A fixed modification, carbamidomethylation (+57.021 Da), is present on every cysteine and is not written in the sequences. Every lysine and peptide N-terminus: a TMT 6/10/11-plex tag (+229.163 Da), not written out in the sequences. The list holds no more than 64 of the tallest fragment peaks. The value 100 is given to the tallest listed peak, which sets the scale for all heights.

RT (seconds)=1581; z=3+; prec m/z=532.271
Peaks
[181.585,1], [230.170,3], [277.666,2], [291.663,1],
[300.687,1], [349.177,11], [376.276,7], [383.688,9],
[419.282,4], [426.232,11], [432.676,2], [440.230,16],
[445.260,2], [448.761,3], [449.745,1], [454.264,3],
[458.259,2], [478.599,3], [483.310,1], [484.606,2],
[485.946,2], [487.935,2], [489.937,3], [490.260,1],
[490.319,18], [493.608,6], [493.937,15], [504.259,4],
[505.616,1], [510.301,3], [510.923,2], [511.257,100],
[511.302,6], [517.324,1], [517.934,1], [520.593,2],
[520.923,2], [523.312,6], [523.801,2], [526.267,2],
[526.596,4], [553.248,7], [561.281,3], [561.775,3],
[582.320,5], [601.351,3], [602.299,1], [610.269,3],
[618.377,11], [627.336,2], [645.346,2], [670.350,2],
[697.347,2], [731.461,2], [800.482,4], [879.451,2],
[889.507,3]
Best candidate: QSHDS(+79.97)LQNK (confident, 99%)
Mods: phosphorylation on S5 | Chemical formula: C58[13C]8H110N17[15N]2O24P | Cleavages seen: 7 of 8 | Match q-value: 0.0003 | Protein match: Uncharacterized protein (PF3D7_1318000, Q8IED6) | Residues: 163-171 | Observed mass: 1593.791 Da | Order taken from the database: Q1-S2
Assignments: [(230.17, "whole tag"), (291.66, "b3²⁺"), (349.18, "b4²⁺"), (376.28, "y1"), (383.69, "b5-H3PO4²⁺"), (432.68, "b5²⁺"), (440.23, "b6-H3PO4²⁺"), (445.26, "b2"), (458.26, "y6-H3PO4²⁺"), (490.32, "y2"), (504.26, "b7-H3PO4²⁺"), (526.27, "precursor-H2O³⁺"), (526.60, "precursor-NH3³⁺"), (553.25, "b7²⁺"), (561.28, "b8-H3PO4²⁺"), (582.32, "b3"), (601.35, "y3-NH3"), (610.27, "b8²⁺"), (618.38, "y3"), (697.35, "b4"), (731.46, "y4"), (800.48, "y5-H3PO4"), (879.45, "b6-H3PO4")]

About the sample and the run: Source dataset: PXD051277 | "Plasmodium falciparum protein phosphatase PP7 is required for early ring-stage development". The sample was taken from Plasmodium falciparum 3D7. Recorded for this sample: strain: 3D7 DiCre PP7-HA:loxP; material: schizonts (saponin-lysed parasite pellet); medium: RPMI 1640 with Albumax II in human erythrocytes; extract: SMOAC phosphopeptide enrichment, basic reversed-phase fractionation; tmt channels: vehicle (DMSO) vs rapamycin-induced PP7 disruption, 5 each; fraction: fraction 4. enzyme=trypsin. The fragmentation method was CID, and the measurements were made on Orbitrap Eclipse.